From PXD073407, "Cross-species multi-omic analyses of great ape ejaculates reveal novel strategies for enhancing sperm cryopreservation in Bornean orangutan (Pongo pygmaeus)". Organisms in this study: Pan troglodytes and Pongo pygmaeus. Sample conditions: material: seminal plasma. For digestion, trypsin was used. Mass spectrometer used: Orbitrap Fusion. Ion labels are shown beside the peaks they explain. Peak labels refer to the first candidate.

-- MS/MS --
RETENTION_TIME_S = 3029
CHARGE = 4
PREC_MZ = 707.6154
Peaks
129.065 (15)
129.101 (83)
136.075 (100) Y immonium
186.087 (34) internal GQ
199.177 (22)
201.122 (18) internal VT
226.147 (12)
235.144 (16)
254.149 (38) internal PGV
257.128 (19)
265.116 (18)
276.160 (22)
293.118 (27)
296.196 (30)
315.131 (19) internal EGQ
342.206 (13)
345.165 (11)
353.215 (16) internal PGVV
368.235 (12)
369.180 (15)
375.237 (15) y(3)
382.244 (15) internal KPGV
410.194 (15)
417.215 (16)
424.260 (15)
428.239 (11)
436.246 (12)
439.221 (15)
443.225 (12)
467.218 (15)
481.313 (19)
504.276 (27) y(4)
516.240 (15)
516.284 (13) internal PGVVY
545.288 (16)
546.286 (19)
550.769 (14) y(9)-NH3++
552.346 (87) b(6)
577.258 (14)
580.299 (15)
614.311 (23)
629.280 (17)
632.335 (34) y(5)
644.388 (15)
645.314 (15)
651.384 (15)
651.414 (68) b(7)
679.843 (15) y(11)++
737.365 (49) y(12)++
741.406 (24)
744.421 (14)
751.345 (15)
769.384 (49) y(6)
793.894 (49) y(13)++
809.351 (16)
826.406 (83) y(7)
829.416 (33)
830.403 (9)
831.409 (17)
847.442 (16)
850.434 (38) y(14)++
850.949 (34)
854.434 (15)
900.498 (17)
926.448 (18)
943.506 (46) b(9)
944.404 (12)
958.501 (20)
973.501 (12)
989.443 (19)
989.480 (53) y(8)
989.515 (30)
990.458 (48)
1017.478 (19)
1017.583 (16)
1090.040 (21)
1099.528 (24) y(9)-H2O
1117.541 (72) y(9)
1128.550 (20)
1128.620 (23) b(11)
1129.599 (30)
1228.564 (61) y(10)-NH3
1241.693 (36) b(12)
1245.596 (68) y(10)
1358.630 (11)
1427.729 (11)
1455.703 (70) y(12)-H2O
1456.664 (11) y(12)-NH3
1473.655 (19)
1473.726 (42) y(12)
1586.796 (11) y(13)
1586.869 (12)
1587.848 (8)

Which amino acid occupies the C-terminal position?
R (arginine).

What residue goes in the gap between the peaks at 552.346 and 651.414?
It works out to 99.068, which fits valine (V) (residue mass 99.068).

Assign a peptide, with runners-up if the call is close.
  GLKPGVVYEGQLIS(fo)IQQYGHQEVTR (90%)